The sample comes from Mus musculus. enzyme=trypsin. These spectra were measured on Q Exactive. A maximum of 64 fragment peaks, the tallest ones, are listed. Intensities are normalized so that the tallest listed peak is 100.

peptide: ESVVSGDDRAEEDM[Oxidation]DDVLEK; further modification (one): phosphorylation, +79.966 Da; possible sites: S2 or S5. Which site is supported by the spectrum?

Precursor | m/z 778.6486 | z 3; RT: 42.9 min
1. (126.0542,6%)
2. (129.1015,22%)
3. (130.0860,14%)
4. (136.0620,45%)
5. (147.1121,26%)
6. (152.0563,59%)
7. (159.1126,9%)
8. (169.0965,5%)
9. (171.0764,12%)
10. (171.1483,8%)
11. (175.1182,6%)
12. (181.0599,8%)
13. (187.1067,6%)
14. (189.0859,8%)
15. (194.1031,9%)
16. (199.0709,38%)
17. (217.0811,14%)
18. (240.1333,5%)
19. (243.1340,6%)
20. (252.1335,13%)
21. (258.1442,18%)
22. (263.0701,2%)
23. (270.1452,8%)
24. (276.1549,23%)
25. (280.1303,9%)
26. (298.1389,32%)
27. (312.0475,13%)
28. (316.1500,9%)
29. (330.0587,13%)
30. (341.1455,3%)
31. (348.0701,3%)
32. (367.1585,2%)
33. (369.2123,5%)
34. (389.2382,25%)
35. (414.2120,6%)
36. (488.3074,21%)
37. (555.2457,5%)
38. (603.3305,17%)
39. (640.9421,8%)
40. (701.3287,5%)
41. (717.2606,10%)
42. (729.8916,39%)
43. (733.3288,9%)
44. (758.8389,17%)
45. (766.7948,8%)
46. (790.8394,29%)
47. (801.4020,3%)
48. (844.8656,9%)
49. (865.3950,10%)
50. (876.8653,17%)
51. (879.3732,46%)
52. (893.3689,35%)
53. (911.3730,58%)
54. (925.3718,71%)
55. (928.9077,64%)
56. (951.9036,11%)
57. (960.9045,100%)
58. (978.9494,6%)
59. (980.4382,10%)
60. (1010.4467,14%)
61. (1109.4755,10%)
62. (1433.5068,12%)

Assigned site S5: ESVVS[Phospho]GDDRAEEDM[Oxidation]DDVLEK. S5 fits b2 at 217.0811 and b3 at 316.1500; the alternative, S2, fails to.

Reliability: very strong, 99%
Peak annotations:
- 129.1015: y1-H2O
- 130.0860: y1-NH3
- 147.1121: y1
- 159.1126: int SV-CO
- 169.0965: int SV-H2O
- 187.1067: int SV
- 189.0859: a2
- 199.0709: b2-H2O
- 217.0811: b2
- 243.1340: int LE
- 258.1442: y2-H2O
- 263.0701: int DM[Oxidation]
- 276.1549: y2
- 298.1389: b3-H2O
- 316.1500: b3
- 389.2382: y3
- 488.3074: y4
- 603.3305: y5
- 701.3287: y6-NH3
- 733.3288: y12++
- 758.8389: y13-CH4SO++
- 790.8394: y13++
- 801.4020: y7-CH4SO
- 844.8656: y15-CH4SO++
- 865.3950: y7
- 876.8653: y15++
- 911.3730: y16-H3PO4++
- 960.9045: y17-H3PO4++
- 1010.4467: y18-H3PO4++
- 1109.4755: y9